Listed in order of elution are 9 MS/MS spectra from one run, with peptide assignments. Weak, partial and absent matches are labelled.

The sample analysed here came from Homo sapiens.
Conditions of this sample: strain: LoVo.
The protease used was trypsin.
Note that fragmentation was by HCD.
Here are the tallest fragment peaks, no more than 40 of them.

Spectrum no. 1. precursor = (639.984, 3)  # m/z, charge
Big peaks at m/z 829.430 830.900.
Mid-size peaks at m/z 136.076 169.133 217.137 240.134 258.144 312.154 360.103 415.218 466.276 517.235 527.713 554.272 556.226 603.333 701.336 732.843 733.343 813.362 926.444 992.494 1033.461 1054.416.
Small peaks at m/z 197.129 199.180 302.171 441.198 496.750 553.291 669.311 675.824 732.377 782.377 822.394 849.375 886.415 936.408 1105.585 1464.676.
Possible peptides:
1) KEPVDEDLYPEHYRK (secure, 99%)
Modified residues: none
Theoretical neutral mass: 1916.9268 Da
Bonds covered: 10 of 14
Precursor neutral mass: 1916.930 Da
Matched peaks: y3 +YRK 466.276, y4 +H 603.333, y4^2+ 302.171, y5 +E 732.377, y6 +P 829.430, y6^2+ 415.218, y7 +Y 992.494, y7^2+ 496.750, y8 +L 1105.585, y8^2+ 553.291, y11 +DED 1464.676, y11^2+ 732.843, y12^2+ +V 782.377, y13^2+ +P 830.900, y13^3+ 554.272, b2 +KE 258.144, b7 813.362, b8 +L 926.444, b14^2+ 886.415, y13-NH3^2+ 822.394, b2-H2O 240.134, internal PV-CO 169.133, internal PV 197.129, internal PVD 312.154, internal DED 360.103, internal EPVD 441.198, internal PVDED 556.226, internal PVDEDL 669.311, imm. Y 136.076, y11^2+ iso1 733.343

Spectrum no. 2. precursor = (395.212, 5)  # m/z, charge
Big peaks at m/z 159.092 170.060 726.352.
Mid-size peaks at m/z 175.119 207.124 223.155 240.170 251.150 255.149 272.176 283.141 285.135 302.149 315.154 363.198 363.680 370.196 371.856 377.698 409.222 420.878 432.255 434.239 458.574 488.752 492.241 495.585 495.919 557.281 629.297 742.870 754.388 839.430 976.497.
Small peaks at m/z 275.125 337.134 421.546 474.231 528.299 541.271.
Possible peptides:
1) [+43.0058]-WLKQLFHHLPHETSR (secure, 99%)
Modified residues: carbamylation on the N-terminus
Theoretical neutral mass: 1971.0227 Da
Bonds covered: 10 of 14
Precursor neutral mass: 1971.024 Da
Matched peaks: y1 +R 175.119, y3 +TS 363.198, y4 +E 492.241, y5 +H 629.297, y5^2+ 315.154, y6 +P 726.352, y6^2+ 363.680, y7 +L 839.430, y8 +H 976.497, y8^2+ 488.752, y9^2+ +H 557.281, y9^3+ 371.856, y10^3+ +F 420.878, y11^3+ +L 458.574, y4-H2O 474.231, y12-NH3^2+ 742.870, internal HL-CO 223.155, internal HL 251.150, internal HH 275.125, internal FH 285.135, imm. W 159.092

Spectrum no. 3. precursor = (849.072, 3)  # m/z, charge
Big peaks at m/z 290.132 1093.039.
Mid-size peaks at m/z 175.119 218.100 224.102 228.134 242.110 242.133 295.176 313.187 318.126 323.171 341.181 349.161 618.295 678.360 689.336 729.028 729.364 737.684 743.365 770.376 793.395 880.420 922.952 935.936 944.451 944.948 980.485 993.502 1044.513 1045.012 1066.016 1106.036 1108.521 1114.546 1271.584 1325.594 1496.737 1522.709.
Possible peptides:
1) [+43.0058]-WMPGSVPNHPKYDISDMTSIAR (secure, 99%)
Modified residues: carbamylation on the N-terminus
Theoretical neutral mass: 2544.1890 Da
Bonds covered: 11 of 21
Precursor neutral mass: 2544.194 Da
Matched peaks: y1 +R 175.119, y6 678.360, y7 +D 793.395, y8 +S 880.420, y9 +I 993.502, y10 +D 1108.521, y11 +Y 1271.584, y13 +PK 1496.737, y16^2+ +PNH 922.952, y19^2+ +GSV 1044.513, y20^2+ +P 1093.039, y20^3+ 729.028, internal PGSV 341.181, internal PNH 349.161, y20^3+ iso1 729.364, y19^2+ iso1 1045.012

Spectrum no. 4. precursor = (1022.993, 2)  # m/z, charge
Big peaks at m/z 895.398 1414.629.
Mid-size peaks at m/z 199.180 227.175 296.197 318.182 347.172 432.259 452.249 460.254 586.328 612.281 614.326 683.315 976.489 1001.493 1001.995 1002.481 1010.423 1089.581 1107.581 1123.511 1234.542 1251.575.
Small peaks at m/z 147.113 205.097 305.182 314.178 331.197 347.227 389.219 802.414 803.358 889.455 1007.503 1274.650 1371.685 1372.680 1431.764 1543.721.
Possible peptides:
1) FGIAAK[+43.0058]YQIDPDAC[+57.0215]FSAK (secure, 99%)
Modified residues: carbamylation on K6 and carbamidomethylation on C14
Theoretical neutral mass: 2043.9724 Da
Bonds covered: 14 of 17
Precursor neutral mass: 2043.971 Da
Matched peaks: y1 +K 147.113, y3 +SA 305.182, y4 +F 452.249, y5 +C[+57.0215] 612.281, y6 +A 683.315, y8 +PD 895.398, y9 +D 1010.423, y10 +I 1123.511, y11 +Q 1251.575, y12 +Y 1414.629, b2 +FG 205.097, b3 +I 318.182, b4 +A 389.219, b5 +A 460.254, y11-NH3 1234.542, b6-NH3 614.326, a5 432.259

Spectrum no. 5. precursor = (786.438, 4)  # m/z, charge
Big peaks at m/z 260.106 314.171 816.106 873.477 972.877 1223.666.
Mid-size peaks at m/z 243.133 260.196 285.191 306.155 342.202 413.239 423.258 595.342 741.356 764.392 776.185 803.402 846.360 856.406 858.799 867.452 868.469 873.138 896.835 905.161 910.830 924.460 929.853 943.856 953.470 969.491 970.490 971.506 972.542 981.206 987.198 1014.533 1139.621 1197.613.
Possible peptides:
1) ALEVIK[+43.0058]PAHILQEKEEQHQLAVTAYLK (favoured, 75%)
2) [+43.0058]-ALEVIKPAHILQEKEEQHQLAVTAYLK (outside chance, 10%)
The peaks do not settle the modification site.
Precursor neutral mass: 3141.723 Da
Matched peaks, taking the likeliest candidate: y2 +LK 260.196, y3 +Y 423.258, y5 +TA 595.342, y17^2+ 1014.533, y19^2+ +HI 1139.621, y21^2+ +PA 1223.666, y21^3+ 816.106, y22^3+ +K[+43.0058] 873.138, y23^3+ +I 910.830, y24^3+ +V 943.856, b3 +ALE 314.171, b4 +V 413.239, internal PAH 306.155, internal LEV 342.202, y22^3+ iso1 873.477

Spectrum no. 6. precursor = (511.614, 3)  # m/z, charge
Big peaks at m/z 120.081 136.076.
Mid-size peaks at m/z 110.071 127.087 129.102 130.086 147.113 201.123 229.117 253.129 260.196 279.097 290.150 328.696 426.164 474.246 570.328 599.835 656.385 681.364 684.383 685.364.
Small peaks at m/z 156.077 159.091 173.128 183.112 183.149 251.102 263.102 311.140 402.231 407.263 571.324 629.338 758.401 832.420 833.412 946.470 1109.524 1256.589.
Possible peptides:
1) [+43.0058]-KYRPLFDYFLK (secure, 99%)
Modified residues: carbamylation on the N-terminus
Theoretical neutral mass: 1531.8187 Da
Bonds covered: 8 of 10
Precursor neutral mass: 1531.820 Da
Matched peaks: y1 +K 147.113, y2 +L 260.196, y3 +F 407.263, y4 +Y 570.328, y5 +D 685.364, y6 +F 832.420, y9^2+ +RPL 599.835, y10^2+ +Y 681.364, y1-H2O 129.102, y1-NH3 130.086, b3-NH3 474.246, b5-NH3 684.383, b7-NH3 946.470, b8-NH3 1109.524, b9-NH3 1256.589, internal DY-CO 251.102, internal FD 263.102, internal DY 279.097, internal YF 311.140, internal FDY 426.164, imm. F 120.081, imm. Y 136.076

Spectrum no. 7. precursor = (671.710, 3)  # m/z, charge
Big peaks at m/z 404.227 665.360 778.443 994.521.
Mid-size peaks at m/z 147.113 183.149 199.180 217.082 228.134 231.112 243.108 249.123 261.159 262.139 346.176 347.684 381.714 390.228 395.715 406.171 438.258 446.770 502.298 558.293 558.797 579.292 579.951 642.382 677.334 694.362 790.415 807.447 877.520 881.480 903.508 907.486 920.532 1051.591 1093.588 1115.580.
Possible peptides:
1) [+43.0058]-KTLGHNLLVSELYNQLK (secure, 99%)
Modified residues: carbamylation on the N-terminus
Theoretical neutral mass: 2012.1055 Da
Bonds covered: 9 of 16
Precursor neutral mass: 2012.108 Da
Matched peaks: y1 +K 147.113, y4 +NQL 502.298, y5 +Y 665.360, y6 +L 778.443, y7 +E 907.486, y8 +S 994.521, y9 +V 1093.588, b6 694.362, b6^2+ 347.684, b7 +L 807.447, b7^2+ 404.227, b8 +L 920.532, b6-NH3 677.334, b7-NH3 790.415, b7-NH3^2+ 395.715, b8-NH3 903.508, internal SE 217.082, internal NL 228.134, internal NQ 243.108, internal YNQ 406.171

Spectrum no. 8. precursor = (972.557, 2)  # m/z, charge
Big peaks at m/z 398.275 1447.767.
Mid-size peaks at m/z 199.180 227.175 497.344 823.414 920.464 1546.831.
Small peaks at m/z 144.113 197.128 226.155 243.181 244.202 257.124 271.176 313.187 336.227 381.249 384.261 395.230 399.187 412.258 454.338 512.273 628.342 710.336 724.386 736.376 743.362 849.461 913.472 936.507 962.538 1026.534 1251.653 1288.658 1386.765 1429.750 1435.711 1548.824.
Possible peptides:
1) [+43.0058]-LLKVPVSDLLLSYESPK (probable, 90%)
Modified residues: carbamylation on the N-terminus
Theoretical neutral mass: 1943.0979 Da
Bonds covered: 6 of 16
Precursor neutral mass: 1943.099 Da
Matched peaks: y6 710.336, y7 +L 823.414, y8 +L 936.507, y11 +SDL 1251.653, y13 +PV 1447.767, y13^2+ 724.386, y14 +V 1546.831, b3 +[+43.0058]-LLK 398.275, b4 +V 497.344, y2-H2O 226.155, y3-H2O 313.187, y13-H2O 1429.750, b3-NH3 381.249, internal VP 197.128, internal LL-CO 199.180, internal LL 227.175, internal PVSD 399.187, internal PVSDL 512.273

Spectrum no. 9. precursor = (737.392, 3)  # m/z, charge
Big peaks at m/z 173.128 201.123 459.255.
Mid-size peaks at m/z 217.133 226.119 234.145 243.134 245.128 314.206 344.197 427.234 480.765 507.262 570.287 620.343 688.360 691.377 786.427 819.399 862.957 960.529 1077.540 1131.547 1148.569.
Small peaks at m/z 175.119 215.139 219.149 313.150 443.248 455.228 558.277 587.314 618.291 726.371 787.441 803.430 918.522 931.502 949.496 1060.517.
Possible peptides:
1) SLLEPFVYLASK[+43.0058]MTQPQSK (secure, 99%)
Modified residues: carbamylation on K12
Theoretical neutral mass: 2209.1453 Da
Bonds covered: 11 of 18
Precursor neutral mass: 2209.154 Da
Matched peaks: y2 +SK 234.145, y4 +PQ 459.255, y5 +Q 587.314, y6 +T 688.360, y7 +M 819.399, y9 +SK[+43.0058] 1077.540, y10 +A 1148.569, b2 +SL 201.123, b3 +L 314.206, b4 +E 443.248, b8 949.496, y5-NH3 570.287, y9-NH3 1060.517, y10-NH3 1131.547, a2 173.128, internal LE-CO 215.139, internal PF-CO 217.133, internal QP 226.119, internal LE 243.134, internal PF 245.128, internal PQS 313.150, internal PFV 344.197, internal PFVY 507.262, internal PFVYL 620.343, internal PFVYLA 691.377